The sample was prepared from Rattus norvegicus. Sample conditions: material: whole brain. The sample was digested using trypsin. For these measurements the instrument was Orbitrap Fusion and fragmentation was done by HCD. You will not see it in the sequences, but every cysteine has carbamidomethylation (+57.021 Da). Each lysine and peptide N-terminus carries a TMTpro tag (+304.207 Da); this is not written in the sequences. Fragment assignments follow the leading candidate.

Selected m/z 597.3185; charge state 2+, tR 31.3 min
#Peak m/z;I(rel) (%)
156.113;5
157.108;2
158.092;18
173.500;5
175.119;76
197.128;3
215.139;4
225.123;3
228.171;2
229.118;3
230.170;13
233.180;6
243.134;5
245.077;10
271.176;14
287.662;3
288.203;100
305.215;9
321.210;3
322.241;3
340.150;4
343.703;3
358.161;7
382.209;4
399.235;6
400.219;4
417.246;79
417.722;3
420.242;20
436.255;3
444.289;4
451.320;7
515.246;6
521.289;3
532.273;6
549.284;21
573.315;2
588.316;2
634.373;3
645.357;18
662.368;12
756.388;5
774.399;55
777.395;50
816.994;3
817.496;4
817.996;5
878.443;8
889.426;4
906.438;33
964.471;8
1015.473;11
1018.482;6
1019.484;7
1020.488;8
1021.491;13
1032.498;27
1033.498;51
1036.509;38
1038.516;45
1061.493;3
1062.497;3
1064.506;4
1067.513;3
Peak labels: 175.119 is y1 +R; 288.203 is y2 +L; 417.246 is y3 +E; 532.273 is y4 +D; 645.357 is y5 +L; 774.399 is y6 +E; 420.242 is b1 +D; 549.284 is b2 +E; 662.368 is b3 +L; 777.395 is b4 +D; 906.438 is b5 +E; 157.108 is y1-H2O; 158.092 is y1-NH3; 271.176 is y2-NH3; 399.235 is y3-H2O; 400.219 is y3-NH3; 515.246 is y4-NH3; 756.388 is y6-H2O; 521.289 is a2; 634.373 is a3; 878.443 is a5; 588.316 is precursor-H2O^2; 215.139 is int EL-CO; 225.123 is int EL-H2O; 229.118 is int LD; 243.134 is int EL; 245.077 is int DE; 340.150 is int ELD-H2O; 358.161 is int ELD; 305.215 is intact tag
First choice: DELDELR
Match confidence: medium, 65%
Alternative assignments: DEIDELR, very low, 15%; DELDEIR, very low, 15%
These differ only by I and L, which have the same mass.
Observed mass: 1192.622 Da